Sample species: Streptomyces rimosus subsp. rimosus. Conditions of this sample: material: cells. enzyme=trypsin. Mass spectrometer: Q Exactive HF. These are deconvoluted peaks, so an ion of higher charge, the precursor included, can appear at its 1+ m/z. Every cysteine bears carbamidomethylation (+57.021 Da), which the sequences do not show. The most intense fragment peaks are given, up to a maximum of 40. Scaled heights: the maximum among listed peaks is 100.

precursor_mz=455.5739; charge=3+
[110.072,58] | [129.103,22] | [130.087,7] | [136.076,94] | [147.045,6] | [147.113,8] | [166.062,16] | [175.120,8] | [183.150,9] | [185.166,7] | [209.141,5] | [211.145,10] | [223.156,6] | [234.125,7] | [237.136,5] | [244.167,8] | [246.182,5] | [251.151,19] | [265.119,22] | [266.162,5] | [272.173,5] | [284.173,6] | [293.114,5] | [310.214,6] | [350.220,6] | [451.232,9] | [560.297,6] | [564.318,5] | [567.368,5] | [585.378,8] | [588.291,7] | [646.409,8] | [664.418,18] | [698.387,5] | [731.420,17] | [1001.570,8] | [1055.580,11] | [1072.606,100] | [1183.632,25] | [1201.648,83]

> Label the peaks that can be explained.
175.120 (y1 +R), 272.173 (y2 +P), 731.420 (y6), 1001.570 (y8 +NR), 1072.606 (y9 +A), 1201.648 (y10 +E), 293.114 (b2 +YE), 1055.580 (y9-NH3), 1183.632 (y10-H2O), 265.119 (a2), 136.076 (immonium Y)

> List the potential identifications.
1. YEANRPSFKPR (very strong, 99%)

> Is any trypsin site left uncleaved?
Zero missed sites.